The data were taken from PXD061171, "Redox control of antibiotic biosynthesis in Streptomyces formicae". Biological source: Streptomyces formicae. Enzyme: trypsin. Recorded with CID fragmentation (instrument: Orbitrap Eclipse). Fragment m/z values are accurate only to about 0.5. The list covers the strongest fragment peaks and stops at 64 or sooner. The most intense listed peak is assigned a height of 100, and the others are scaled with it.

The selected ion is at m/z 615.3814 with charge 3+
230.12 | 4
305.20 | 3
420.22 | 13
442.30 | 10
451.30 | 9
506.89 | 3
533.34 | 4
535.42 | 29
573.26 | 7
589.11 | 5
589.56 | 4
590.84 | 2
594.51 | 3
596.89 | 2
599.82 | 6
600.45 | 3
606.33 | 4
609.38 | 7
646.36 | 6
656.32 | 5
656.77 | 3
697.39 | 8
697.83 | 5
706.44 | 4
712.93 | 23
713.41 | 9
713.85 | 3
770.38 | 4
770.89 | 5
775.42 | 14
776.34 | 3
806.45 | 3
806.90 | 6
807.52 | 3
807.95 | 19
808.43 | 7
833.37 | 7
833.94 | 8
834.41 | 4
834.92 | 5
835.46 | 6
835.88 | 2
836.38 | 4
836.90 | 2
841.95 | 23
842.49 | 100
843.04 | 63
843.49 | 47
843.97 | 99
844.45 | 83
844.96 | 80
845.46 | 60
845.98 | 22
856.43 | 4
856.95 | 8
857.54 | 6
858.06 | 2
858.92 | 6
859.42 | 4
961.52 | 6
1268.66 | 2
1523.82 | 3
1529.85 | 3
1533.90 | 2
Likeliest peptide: [+304.2071]-DLLEGEK[+304.2071]K[+304.2071]
Posterior probability: 0.90
Modifications: a TMTpro tag on the N-terminus, a TMTpro tag on K7 and a TMTpro tag on K8
Calculated mass: 1843.1236 Da
Intensity explained: 15%
Cleavages seen: 7 of 7
Species: Streptomyces formicae
Neutral mass: 1843.122 Da
Residues whose order the peaks leave open: none
Identified fragments:
  535.42 y4++
  712.93 y7++
  775.42 b4
  420.22 b1
  442.30 y2++
  451.30 y1
  697.39 b7++
  646.36 b3
  961.52 b6
  599.82 y5++
  656.32 y6++
  533.34 b2
  506.89 y3++
  776.34 b4 iso1